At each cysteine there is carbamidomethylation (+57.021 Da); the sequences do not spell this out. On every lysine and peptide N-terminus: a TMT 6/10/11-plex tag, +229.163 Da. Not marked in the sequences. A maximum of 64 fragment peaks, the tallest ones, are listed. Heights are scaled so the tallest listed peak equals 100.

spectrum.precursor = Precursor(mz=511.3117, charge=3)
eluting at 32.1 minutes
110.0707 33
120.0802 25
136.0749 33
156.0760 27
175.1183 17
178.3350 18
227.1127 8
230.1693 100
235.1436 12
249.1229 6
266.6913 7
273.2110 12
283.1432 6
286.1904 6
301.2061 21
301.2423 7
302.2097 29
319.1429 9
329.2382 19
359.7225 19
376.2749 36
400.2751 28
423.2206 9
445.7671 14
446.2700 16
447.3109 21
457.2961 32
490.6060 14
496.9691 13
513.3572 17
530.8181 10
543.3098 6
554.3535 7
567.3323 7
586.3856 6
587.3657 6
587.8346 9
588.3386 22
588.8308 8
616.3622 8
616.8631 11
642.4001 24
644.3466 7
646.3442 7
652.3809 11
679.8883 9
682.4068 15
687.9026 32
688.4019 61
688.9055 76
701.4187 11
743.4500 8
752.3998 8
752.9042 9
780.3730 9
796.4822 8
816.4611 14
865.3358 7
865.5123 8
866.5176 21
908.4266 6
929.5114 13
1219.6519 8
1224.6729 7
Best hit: AVIETADRAK
P(correct): 0.99
Mods: only the fixed ones
Theoretical neutral mass: 1530.9135 Da
Mass error: -0.2 ppm
Share of listed intensity explained: 37%
Backbone bonds with an ion: 9 of 9
Source protein: Peptidyl-prolyl cis-trans isomerase D (PPID, Q08752)
Protein's organism: Homo sapiens
Observed mass: 1530.913 Da
Residues the ladder does not order: none
Labelled peaks: 230.1693 cleaved tag | 273.2110 a1 | 301.2061 b1 | 302.2097 y3^2+ | 359.7225 y4^2+ | 376.2749 y1 | 400.2751 b2 | 445.7671 y6^2+ | 446.2700 y6^2+ iso1 | 447.3109 y2 | 513.3572 b3 | 543.3098 b8^2+ | 586.3856 y3-NH3 | 616.3622 y9^2+ | 616.8631 y9^2+ iso1 | 642.4001 b4 | 701.4187 y4-NH3 | 743.4500 b5 | 929.5114 b7

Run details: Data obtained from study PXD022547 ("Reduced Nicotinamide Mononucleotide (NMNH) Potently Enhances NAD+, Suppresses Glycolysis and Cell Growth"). Organism(s): Homo sapiens. Protease used: trypsin. The peptide ions were fragmented by HCD; the mass spectrometer was Orbitrap Fusion Lumos.